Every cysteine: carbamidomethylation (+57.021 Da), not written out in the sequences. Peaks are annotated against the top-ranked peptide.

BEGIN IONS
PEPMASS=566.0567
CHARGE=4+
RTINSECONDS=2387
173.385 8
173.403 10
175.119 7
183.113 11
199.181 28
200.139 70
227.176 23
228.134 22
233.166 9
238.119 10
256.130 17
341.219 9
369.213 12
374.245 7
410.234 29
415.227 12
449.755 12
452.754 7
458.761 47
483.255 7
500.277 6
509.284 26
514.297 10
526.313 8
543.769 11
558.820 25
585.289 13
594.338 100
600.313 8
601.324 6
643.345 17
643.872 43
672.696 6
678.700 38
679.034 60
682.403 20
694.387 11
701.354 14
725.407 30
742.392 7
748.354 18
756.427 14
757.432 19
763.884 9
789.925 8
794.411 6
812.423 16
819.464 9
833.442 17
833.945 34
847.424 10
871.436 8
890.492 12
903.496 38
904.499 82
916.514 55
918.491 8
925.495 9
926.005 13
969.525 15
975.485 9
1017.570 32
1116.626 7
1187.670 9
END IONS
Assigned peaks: y1+ +R (175.119); y4+ +TIH (526.313); y6+ +GV (682.403); y7+ +H (819.464); y7++ (410.234); y8+ +P (916.514); y8++ (458.761); y9+ +T (1017.570); y9++ (509.284); y10+ +V (1116.626); y10++ (558.820); y11+ +A (1187.670); y11++ (594.338); y12++ +V (643.872); y13++ +Y (725.407); y14++ +E (789.925); y15++ +S (833.442); y17++ +AL (925.495); y19+++ +PS (678.700); b2+ +NL (228.134); b5+ +PSA (483.255); b8+ +LSE (812.423); b9+ +Y (975.485); y8-H2O++ (449.755); y9-H2O++ (500.277); b8-H2O+ (794.411); a2+ (200.139); internal-PSA-H2O (238.119); internal-PSA (256.130); internal-LPSA (369.213); internal-PSALSE (585.289); y19+++ isotope (679.034); y17++ isotope (926.005)
Proposed sequence: NLPSALSEYVAVTPHGVTIHR (0.99)
Modified residues: none
Molecular formula: C101H161N29O30
Monoisotopic mass: 2260.1964 Da
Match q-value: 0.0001
Source protein: Bifunctional protein PyrR (pyrR, A0A0D8FSU6)
Position in protein: 155-175
Organism: Ferrimicrobium acidiphilum
Measured neutral mass: 2260.198 Da
Residues whose order the peaks leave open: N1-L2, P3-S4, G16-V17, T18-H20
Probable co-eluting peptide: ILFIEVGPNK/2 at m/z 565.33, with b2+ (227.176); b3+ (374.245); y5+ (514.297); y6+ (643.345); y7+ (756.427); y8+ (903.496)

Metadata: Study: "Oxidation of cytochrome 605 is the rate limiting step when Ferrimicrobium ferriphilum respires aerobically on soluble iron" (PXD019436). Organism: Ferrimicrobium acidiphilum DSM 19497. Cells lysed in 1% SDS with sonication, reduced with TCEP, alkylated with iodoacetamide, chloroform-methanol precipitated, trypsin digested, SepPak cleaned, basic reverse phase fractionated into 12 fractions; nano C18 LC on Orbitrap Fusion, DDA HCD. Recorded for this sample: run type: fraction series; strain: DSM 19497; material: cells; fraction: basic reverse phase fraction 02. Digest: trypsin. Instrument = Orbitrap Fusion; fragmentation = HCD.